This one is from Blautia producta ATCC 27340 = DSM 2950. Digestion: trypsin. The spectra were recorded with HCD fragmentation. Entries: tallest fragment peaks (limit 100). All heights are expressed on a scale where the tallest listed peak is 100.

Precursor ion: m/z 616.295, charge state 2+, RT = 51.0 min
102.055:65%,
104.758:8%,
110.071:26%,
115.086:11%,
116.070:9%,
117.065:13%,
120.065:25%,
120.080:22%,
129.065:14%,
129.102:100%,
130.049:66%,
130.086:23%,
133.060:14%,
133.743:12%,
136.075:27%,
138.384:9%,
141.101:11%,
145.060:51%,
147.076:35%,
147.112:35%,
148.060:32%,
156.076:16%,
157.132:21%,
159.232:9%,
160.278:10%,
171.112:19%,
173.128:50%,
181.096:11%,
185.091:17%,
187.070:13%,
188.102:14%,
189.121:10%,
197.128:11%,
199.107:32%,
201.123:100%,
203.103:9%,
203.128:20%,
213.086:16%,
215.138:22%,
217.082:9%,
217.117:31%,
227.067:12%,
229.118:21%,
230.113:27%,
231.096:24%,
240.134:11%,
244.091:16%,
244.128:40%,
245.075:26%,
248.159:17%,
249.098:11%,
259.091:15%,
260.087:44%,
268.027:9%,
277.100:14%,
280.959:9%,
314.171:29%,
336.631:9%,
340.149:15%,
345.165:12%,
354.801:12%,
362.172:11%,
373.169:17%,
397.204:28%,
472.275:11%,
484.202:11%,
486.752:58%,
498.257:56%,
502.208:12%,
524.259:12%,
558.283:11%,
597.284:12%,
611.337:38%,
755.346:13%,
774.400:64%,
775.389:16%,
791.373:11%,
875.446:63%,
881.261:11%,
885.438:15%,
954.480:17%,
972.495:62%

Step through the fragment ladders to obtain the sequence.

Precursor at m/z 616.295 and 2+, hence neutral mass 1230.575 Da.

Reading the y ions from the C-terminus, with water plus a proton (19.018) as the start:
y1 147.112: +128.094 = K
y3 397.204: +250.092 = a gap that may be C + F, or S + Y (this step gives no order)
y4 498.257: +101.053 = T
y5 611.337: +113.080 = L/I
y6 774.400: +163.063 = Y
y7 875.446: +101.046 = T
y8 972.495: +97.049 = P
From the last y ion up to MH+: 259.09 = a gap that may be M + Q (this step gives no order)

b ions: N-terminus first, starting mass one proton (1.007):
b2 145.060: +144.053 = a gap that may be G + S (this step gives no order)
b3 260.087: +115.027 = D

Result: [144.053]DPTYLT[250.092]K, incomplete where a mass is shown. Leu and Ile weigh the same, so both are written L.

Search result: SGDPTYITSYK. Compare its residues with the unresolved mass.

The gap of 144.053 is SG, calculated 144.053.
The gap of 250.092 is SY, calculated 250.095.
Whole peptide: calculated 1230.577 Da, measured 1230.575.

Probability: 99%
Assigned peaks:
y1 147.11
y3 397.20
y4 498.26
y5 611.34
y6 774.40
y7 875.45
y8 972.50
y8++ 486.75
b2 145.06
b3 260.09
y1-H2O 129.10
y1-NH3 130.09
y8-H2O 954.48
a2 117.07
internal PTY 362.17
imm. Y 136.08